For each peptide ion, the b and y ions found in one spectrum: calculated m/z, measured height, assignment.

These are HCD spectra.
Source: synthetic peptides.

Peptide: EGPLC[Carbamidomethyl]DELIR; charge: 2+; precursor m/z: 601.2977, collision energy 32
175.12|19 = y(1)
187.07|4 = b(2)
284.12|6 = b(3)
288.20|10 = y(2)
401.29|10 = y(3)
403.20|4 = y(6)++
459.74|2 = y(7)++
508.27|44 = y(8)++
530.33|21 = y(4)
536.78|7 = y(9)++
557.24|1 = b(5)
645.36|49 = y(5)
672.27|1 = b(6)
805.39|100 = y(6)
914.39|1 = b(8)
918.47|26 = y(7)
1015.52|6 = y(8)
1072.55|1 = y(9)

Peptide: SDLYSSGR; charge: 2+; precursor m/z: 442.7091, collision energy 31
175.12|20 = y(1)
203.07|23 = b(2)
316.15|13 = b(3)
319.17|13 = y(3)
406.20|92 = y(4)
569.27|100 = y(5)
682.35|36 = y(6)
797.38|3 = y(7)

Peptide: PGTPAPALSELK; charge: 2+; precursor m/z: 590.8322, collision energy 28
147.11|11 = y(1)
155.08|35 = b(2)
256.13|89 = b(3)
260.20|22 = y(2)
353.18|1 = b(4)
379.23|11 = y(7)++
389.24|2 = y(3)
414.74|2 = y(8)++
424.22|12 = b(5)
463.27|33 = y(9)++
476.27|5 = y(4)
513.80|22 = y(10)++
589.36|2 = y(5)
592.31|1 = b(7)
660.39|2 = y(6)
705.39|1 = b(8)
757.45|47 = y(7)
828.48|11 = y(8)
921.47|4 = b(10)
925.54|100 = y(9)
1026.58|5 = y(10)
1083.60|12 = y(11)

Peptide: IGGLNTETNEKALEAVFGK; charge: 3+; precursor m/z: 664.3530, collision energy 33
147.11|25 = y(1)
171.11|33 = b(2)
204.13|37 = y(2)
228.13|53 = b(3)
261.16|9 = y(5)++
341.22|6 = b(4)
351.20|64 = y(3)
450.27|13 = y(4)
455.26|3 = b(5)
521.31|18 = y(5)
650.35|15 = y(6)
653.85|19 = y(12)++
685.35|5 = b(7)
718.38|13 = y(13)++
763.43|15 = y(7)
768.90|27 = y(14)++
786.40|7 = b(8)
825.92|61 = y(15)++
834.47|18 = y(8)
882.46|42 = y(16)++
910.97|27 = y(17)++
939.48|100 = y(18)++
962.57|10 = y(9)
1205.65|10 = y(11)
1306.70|10 = y(12)
1435.74|5 = y(13)

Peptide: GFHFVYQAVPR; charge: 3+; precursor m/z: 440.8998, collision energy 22
136.59|1 = y(2)++
175.12|4 = y(1)
186.12|1 = y(3)++
221.64|1 = y(4)++
272.17|43 = y(2)
285.67|4 = y(5)++
294.65|1 = b(5)++
342.16|4 = b(3)
367.20|5 = y(6)++
371.24|28 = y(3)
376.18|11 = b(6)++
440.21|32 = b(7)++
442.28|100 = y(4)
475.73|13 = b(8)++
489.22|9 = b(4)
525.26|1 = b(9)++
558.80|2 = y(9)++
570.34|25 = y(5)
588.29|30 = b(5)
733.40|2 = y(6)
751.36|22 = b(6)
879.41|4 = b(7)
950.45|7 = b(8)